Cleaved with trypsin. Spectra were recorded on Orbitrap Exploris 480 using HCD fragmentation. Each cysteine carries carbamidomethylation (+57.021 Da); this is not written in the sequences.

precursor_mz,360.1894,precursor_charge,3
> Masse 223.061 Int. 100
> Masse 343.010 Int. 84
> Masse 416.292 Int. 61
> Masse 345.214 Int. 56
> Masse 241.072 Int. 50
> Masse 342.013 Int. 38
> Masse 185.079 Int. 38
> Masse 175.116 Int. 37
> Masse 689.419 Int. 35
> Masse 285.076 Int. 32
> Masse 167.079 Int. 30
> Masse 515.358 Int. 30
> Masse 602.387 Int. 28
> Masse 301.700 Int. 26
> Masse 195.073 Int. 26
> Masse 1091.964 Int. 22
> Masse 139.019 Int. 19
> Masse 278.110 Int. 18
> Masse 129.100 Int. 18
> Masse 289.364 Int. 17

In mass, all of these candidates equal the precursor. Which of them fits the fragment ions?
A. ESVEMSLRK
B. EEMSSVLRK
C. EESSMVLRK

The answer is EEMSSVLRK, option B.

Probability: 0.99
Fragment matches:
129.100 y1-H2O
301.700 y5++
345.214 y6++
416.292 y3
515.358 y4
602.387 y5
689.419 y6